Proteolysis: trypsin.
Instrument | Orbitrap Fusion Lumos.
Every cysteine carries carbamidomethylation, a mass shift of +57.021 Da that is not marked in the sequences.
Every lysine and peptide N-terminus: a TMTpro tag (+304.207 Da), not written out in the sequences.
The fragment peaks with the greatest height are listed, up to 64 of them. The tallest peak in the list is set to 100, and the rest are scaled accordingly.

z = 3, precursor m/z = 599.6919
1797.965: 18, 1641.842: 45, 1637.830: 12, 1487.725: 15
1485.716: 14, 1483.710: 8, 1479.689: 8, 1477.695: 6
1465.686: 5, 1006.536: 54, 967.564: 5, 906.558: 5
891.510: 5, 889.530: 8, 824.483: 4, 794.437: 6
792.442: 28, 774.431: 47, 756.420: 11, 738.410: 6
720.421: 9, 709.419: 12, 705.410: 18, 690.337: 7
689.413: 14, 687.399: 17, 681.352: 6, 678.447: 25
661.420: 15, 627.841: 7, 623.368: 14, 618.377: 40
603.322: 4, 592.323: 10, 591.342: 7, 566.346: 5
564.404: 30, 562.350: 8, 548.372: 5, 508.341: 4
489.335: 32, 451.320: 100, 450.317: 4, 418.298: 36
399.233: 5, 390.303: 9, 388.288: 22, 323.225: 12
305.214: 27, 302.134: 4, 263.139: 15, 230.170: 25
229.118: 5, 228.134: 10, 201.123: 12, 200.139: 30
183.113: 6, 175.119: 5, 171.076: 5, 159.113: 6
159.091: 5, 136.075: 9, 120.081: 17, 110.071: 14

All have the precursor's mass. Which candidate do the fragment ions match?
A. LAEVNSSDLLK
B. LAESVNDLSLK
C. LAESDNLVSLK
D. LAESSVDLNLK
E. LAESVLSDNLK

D = LAESSVDLNLK.

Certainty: 0.99
Peak assignments: 200.139 internal LN-CO; 201.123 internal DL-CO; 228.134 internal LN; 229.118 internal DL; 302.134 internal SVD; 305.214 cleaved tag; 390.303 a1; 418.298 b1; 451.320 y1; 489.335 b2; 564.404 y2; 618.377 b3; 661.420 y3-NH3; 678.447 y3; 687.399 b4-H2O; 705.410 b4; 774.431 b5-H2O; 792.442 b5; 889.530 y5-NH3; 891.510 b6; 906.558 y5; 1006.536 b7